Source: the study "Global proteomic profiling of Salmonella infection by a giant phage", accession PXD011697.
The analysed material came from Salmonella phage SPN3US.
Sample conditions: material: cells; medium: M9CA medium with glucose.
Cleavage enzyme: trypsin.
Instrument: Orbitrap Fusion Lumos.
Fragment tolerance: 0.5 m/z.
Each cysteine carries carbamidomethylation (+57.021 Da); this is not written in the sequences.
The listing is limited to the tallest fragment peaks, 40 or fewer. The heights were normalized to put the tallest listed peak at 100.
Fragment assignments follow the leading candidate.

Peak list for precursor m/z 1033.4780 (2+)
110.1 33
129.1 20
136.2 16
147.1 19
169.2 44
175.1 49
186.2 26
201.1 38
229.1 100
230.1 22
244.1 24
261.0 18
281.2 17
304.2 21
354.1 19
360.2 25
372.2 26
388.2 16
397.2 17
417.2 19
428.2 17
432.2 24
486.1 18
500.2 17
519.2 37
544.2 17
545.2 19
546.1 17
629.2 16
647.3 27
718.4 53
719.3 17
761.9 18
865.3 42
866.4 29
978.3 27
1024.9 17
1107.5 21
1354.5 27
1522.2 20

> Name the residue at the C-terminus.
R (arginine).

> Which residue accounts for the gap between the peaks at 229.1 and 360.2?
A difference of 131.1 is observed; it matches methionine (M), residue mass 131.0.

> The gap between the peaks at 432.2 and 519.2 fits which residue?
The two peaks differ by 87.0; this matches serine (S), residue mass 87.0.

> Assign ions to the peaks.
{"y1": 175.1, "y2": 304.2, "y3": 432.2, "y4": 519.2, "y5": 647.3, "y6": 718.4, "y7": 865.3, "b2": 229.1, "b3": 360.2, "b5": 545.2, "y5-H2O": 629.2, "a2": 201.1, "y6 isotope": 719.3, "y7 isotope": 866.4}

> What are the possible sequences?
VEMANPASCQLFAQSQER, probability 0.99

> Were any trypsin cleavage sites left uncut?
Count: 0.

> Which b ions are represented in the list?
b2, b3 and b5.

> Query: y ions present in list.
y1, y2, y3, y4, y5, y6 and y7.

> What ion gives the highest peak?
m/z 229.1 is labelled b2, which refers to the first 2 residues (VE), charge 1+.